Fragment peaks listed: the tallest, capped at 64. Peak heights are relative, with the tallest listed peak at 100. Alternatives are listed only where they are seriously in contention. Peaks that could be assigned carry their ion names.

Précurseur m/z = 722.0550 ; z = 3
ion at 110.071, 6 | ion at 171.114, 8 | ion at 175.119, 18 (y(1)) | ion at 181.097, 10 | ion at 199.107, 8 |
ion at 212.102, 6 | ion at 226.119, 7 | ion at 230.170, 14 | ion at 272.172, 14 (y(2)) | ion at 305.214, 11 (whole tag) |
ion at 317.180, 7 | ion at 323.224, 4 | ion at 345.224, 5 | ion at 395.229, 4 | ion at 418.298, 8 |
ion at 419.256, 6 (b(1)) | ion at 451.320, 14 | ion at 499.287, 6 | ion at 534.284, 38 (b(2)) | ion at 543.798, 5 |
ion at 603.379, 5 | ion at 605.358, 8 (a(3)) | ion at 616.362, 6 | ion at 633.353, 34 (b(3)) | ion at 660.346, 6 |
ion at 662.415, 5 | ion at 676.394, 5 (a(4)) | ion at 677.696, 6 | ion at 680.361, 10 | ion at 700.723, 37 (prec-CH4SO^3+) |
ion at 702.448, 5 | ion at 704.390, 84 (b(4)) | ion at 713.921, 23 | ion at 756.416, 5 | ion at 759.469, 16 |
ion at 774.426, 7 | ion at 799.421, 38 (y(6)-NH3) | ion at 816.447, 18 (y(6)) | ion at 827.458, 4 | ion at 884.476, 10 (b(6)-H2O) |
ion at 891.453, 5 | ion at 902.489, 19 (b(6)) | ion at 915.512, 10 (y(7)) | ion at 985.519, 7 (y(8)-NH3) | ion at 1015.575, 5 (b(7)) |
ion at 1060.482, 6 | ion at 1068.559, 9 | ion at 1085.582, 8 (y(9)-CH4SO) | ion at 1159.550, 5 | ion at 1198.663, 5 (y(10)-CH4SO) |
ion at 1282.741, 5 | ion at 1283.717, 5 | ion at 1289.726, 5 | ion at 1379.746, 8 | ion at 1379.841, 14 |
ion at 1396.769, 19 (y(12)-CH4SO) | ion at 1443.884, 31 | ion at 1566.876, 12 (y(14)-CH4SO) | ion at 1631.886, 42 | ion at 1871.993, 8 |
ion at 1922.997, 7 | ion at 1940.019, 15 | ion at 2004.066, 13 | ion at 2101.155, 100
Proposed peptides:
1. (tmtpro)-NDVAPTLM(ox)SVPQYRPR - 99%
Modifications: a TMTpro tag on the N-terminus and oxidation on M8 | Chemical formula: C88[13C]7H155N25[15N]2O28S | Error: +0.0 ppm | Bonds covered: 10 of 15 | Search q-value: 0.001 | Source protein: Cadherin-1 (Cdh1, P09803) | Location: 787-802 | Taxon: Mus musculus | Observed mass: 2163.143 Da | Order taken from the database: P5-T6, M8-S9, P11-R14

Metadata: Taxon: Mus musculus. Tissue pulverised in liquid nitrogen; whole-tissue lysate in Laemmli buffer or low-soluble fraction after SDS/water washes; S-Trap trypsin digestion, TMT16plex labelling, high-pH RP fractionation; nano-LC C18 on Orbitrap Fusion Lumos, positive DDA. Enzyme: trypsin. Analysis was carried out on Orbitrap Fusion Lumos.